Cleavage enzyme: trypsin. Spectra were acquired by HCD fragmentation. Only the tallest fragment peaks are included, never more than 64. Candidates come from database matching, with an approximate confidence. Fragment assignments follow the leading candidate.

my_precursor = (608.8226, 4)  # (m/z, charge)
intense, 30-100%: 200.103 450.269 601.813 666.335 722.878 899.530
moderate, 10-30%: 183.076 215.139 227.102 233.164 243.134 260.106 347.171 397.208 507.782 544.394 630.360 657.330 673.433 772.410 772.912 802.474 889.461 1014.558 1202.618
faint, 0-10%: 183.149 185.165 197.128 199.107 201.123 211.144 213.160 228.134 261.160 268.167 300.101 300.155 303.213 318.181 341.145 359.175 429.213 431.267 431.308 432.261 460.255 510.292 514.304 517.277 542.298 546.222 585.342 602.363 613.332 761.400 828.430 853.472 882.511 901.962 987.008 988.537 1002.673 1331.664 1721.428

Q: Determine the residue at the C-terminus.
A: R, that is, arginine.

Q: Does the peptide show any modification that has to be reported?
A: No, none.

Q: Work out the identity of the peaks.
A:
303.213: y2
431.308: y3
544.394: y4
673.433: y5
802.474: y6
268.167: y6 3+
899.530: y7
450.269: y7 2+
1014.558: y8
507.782: y8 2+
1202.618: y10
601.813: y10 2+
1331.664: y11
666.335: y11 2+
722.878: y12 2+
772.410: y13 2+
901.962: y15 2+
987.008: y17 2+
200.103: b2
347.171: b3
460.255: b4
517.277: b5
630.360: b6
761.400: b7
889.461: b8
882.511: y7-NH3
657.330: y11-H2O 2+
183.076: b2-NH3
613.332: b6-NH3
432.261: a4
602.363: a6
185.165: VL-CO internal
199.107: PE-CO internal
213.160: VL internal
215.139: LE-CO internal
227.102: PE internal
228.134: QV internal
233.164: FI-CO internal
243.134: LE internal
260.106: MQ internal
261.160: FI internal
300.155: LEG internal
318.181: FIG internal
359.175: MQV internal
431.267: FIGI internal
772.912: y13 2+ isotope

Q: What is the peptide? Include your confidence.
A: AQFIGIMQVLEGMDPEEIKKR, probability 0.99

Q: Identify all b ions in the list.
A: b2, b3, b4, b5, b6, b7 and b8.

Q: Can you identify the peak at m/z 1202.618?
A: The annotation at m/z 1202.618 is y10, which stands for the last 10 residues (GMDPEEIKKR), charge 1+.